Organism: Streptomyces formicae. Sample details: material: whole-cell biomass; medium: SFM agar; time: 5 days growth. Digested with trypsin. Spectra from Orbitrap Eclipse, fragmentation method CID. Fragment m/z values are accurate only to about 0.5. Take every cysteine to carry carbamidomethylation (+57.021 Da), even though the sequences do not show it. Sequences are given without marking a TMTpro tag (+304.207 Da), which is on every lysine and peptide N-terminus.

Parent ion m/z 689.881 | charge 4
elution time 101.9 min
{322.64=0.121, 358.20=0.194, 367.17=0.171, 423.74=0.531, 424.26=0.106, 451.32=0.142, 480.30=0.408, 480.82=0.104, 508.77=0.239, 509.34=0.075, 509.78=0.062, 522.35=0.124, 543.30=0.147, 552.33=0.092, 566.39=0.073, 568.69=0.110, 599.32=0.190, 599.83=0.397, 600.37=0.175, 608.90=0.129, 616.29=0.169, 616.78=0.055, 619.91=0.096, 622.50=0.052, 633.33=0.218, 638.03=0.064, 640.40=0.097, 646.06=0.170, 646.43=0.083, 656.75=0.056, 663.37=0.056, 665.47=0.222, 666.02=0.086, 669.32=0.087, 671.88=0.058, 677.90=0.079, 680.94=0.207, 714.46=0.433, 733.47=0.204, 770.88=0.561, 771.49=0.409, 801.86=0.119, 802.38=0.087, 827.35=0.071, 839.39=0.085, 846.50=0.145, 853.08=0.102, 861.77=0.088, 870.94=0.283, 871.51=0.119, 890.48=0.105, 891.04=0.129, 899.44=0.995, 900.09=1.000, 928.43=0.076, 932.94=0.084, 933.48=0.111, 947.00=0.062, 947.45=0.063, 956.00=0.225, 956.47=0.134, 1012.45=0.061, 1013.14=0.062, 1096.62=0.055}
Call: AAQSALLGSLLDFAQAHQDQLVR
Confidence in the match: 0.90
Modified residues: only the fixed ones
Calculated mass: 2755.4942 Da
Share of listed intensity explained: 38%
Bonds covered: 6 of 22
Protein match: Transcriptional regulator, MarR family (KY5_6660, A0A291QJE4)
Observed mass: 2755.495 Da
Residues whose order the peaks leave open: A1-A5, D12-R23
Labelled peaks: 899.44 -> y16(2+); 770.88 -> y13(2+) or y21(3+); 423.74 -> b6(2+); 714.46 -> y12(2+); 480.30 -> b7(2+); 870.94 -> y15(2+); 956.00 -> y17(2+); 665.47 -> b11(2+); 733.47 -> b5; 846.50 -> b6; 552.33 -> y14(3+) or b9(2+); 827.35 -> y14(2+); 947.00 -> y17-H2O(2+); 1012.45 -> y18(2+)